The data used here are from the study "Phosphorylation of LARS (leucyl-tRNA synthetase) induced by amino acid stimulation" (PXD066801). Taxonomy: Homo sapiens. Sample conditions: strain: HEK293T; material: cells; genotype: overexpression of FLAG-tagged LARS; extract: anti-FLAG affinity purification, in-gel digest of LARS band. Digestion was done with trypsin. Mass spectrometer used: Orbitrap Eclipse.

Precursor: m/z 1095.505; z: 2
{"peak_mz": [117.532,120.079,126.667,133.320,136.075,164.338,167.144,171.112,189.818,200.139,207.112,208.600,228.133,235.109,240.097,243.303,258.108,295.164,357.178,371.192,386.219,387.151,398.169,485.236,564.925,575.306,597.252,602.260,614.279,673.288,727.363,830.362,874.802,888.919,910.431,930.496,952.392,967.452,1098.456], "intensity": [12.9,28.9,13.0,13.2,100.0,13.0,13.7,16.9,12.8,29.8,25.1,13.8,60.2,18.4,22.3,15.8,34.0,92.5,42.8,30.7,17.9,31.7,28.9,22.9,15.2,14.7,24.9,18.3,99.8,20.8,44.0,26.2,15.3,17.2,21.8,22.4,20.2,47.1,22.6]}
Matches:
#1 NLEQEISFDFGPNGEFAYL	90%
Monoisotopic mass: 2188.9953 Da
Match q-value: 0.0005
Protein match: Glucosidase 2 subunit beta (PRKCSH, P14314)
Protein positions: 393-411
Precursor neutral mass: 2188.995 Da
Cleavage: one end was not made by the enzyme
Peak identities: 120.079 imm(F); 136.075 imm(Y); 200.139 a2; 207.112 int(SF-CO); 228.133 b2; 235.109 int(SF); 240.097 int(EQ-H2O); 258.108 int(EQ); 295.164 y2; 357.178 b3; 371.192 int(LEQ); 387.151 int(EQE); 398.169 int(PNGE); 485.236 b4; 597.252 b5-NH3; 614.279 b5; 727.363 b6; 910.431 y8; 967.452 y9